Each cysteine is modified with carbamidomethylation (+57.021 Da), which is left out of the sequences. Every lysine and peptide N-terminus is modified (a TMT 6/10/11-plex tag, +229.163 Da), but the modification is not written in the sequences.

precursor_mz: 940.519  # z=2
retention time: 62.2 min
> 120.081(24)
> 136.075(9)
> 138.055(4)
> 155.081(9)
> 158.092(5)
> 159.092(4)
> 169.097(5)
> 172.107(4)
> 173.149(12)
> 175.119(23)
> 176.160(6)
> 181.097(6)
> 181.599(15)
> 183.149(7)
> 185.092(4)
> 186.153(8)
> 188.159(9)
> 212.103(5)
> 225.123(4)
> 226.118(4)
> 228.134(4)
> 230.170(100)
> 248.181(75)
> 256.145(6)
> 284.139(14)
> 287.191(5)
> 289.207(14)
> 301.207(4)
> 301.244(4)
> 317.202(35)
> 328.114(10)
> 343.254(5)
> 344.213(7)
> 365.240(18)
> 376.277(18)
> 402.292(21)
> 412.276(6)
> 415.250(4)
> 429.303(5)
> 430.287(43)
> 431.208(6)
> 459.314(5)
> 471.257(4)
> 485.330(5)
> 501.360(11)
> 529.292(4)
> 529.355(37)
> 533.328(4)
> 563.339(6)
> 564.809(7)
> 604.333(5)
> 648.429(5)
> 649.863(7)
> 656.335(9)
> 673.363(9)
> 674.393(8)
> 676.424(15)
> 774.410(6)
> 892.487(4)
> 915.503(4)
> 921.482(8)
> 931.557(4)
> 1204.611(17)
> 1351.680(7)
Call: SLVFPWFTPGSSGLR
Confidence: very strong, 99%
Mods: only the fixed ones
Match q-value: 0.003
Protein match: Twinkle mtDNA helicase (Twnk, A0ABK0LFN5)
Observed mass: 1879.023 Da
Residues the ladder does not order: P5-W6, P9-L14
Fragment annotation: 175.12 [y1] | 673.36 [y7] | 774.41 [y8] | 921.48 [y9] | 1204.61 [y11] | 1351.68 [y12] | 317.20 [b1] | 430.29 [b2] | 529.36 [b3] | 676.42 [b4] | 158.09 [y1-NH3] | 656.34 [y7-NH3] | 412.28 [b2-H2O] | 289.21 [a1] | 402.29 [a2] | 501.36 [a3] | 648.43 [a4] | 431.21 [FPW internal] | 120.08 [imm. F] | 159.09 [imm. W] | 230.17 [tag ion]

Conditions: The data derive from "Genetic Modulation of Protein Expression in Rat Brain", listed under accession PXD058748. The sample derives from Rattus norvegicus. The sample: material: whole brain. The protease used was trypsin. The spectra come from Orbitrap Fusion, and fragmentation was by HCD.